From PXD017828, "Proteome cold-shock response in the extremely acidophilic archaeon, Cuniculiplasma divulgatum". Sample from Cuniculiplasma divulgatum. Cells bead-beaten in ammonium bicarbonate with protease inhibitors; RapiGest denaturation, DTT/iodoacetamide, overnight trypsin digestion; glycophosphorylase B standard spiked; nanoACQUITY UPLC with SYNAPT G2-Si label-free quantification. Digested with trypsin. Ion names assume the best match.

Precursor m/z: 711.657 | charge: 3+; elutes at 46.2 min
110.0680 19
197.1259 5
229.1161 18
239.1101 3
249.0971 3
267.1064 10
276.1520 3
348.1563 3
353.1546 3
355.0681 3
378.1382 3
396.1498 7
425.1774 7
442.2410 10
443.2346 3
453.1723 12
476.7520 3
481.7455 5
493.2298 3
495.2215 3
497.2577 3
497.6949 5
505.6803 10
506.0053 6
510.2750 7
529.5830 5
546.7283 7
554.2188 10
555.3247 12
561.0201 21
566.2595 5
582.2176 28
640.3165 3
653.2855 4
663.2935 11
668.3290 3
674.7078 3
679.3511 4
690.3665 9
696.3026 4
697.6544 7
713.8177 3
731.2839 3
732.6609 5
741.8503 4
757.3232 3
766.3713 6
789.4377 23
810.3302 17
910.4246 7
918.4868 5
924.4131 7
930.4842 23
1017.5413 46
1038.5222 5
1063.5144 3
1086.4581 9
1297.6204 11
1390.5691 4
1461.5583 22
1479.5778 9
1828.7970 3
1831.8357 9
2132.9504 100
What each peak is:
mz,ion
442.2410,y(4)
555.3247,y(5)
731.2839,b(12)-H2O 2+
757.3232,b(6)-H2O
1086.4581,b(9)-H2O
1461.5583,b(12)-H2O
1479.5778,b(12)
2132.9504,p
Proposed peptide: ELEEHHEEAMEDVLGTHK
ID confidence: low, 60%
Other possibilities: none of these [low, 40%]
Neutral mass: 2131.949 Da